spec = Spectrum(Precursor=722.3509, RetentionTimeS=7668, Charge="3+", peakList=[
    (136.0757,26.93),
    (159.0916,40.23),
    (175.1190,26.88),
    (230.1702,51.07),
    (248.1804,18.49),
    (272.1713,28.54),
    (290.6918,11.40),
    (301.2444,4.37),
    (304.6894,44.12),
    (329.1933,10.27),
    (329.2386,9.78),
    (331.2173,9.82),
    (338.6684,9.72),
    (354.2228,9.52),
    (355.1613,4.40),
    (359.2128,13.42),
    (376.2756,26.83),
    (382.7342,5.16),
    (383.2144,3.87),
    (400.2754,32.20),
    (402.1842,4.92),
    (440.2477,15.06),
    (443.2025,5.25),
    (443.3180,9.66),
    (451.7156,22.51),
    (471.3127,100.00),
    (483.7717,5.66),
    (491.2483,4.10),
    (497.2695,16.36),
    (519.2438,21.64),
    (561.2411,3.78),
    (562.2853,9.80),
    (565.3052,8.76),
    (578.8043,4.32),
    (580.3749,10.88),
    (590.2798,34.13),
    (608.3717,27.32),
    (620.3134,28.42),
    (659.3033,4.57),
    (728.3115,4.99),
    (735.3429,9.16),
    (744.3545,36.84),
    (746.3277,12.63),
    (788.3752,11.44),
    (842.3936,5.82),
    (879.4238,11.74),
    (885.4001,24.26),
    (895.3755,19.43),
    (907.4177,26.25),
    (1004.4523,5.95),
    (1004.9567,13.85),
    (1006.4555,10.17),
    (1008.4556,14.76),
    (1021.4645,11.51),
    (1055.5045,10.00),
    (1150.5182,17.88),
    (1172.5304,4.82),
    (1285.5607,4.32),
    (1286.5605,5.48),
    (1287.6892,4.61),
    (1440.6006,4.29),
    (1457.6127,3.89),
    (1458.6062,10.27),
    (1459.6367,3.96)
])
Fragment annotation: 175.1190 y1+, 331.2173 y2+, 491.2483 y3+, 338.6684 y5++, 451.7156 y7++, 788.3752 y13++, 359.2128 b1+, 519.2438 b2+, 590.2798 b3+, 744.3545 b5+, 907.4177 b6+, 1150.5182 b8+, 659.3033 y5-NH3+, 885.4001 y7-NH3+, 443.2025 y7-NH3++, 1055.5045 y9-NH3+, 562.2853 a3+, 879.4238 a6+, 355.1613 PEQ internal, 561.2411 PGYWG internal, 728.3115 PEQGC(+57.02)R internal, 136.0757 imm Y, 159.0916 imm W, 230.1702 cleaved tag
Hits:
  (+229.16)-EC(+57.02)APGYWGLPEQGC(+57.02)RR: 90%
PTMs: a TMT 6/10/11-plex tag on the N-terminus, carbamidomethylation on C2 and carbamidomethylation on C14
Elemental formula: C90[13C]4H142N27[15N]O27S2
Calculated monoisotopic mass: 2164.0145 Da
Precursor error: +7.5 ppm
Cleavages seen: 11 of 15
Protein's organism: Homo sapiens
Order taken from the database: P4-G5, W7-G8, P10-E11, Q12-G13

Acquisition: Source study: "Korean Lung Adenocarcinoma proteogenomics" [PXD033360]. Taxon: Homo sapiens. Sample conditions: material: lung tissue; clinical group: never-smoker lung adenocarcinoma without EGFR or ALK alteration; extract: tryptic peptides, high-pH reversed-phase fraction, global proteome; fraction: 9. enzyme=trypsin. Which instrument and fragmentation? Q Exactive and HCD.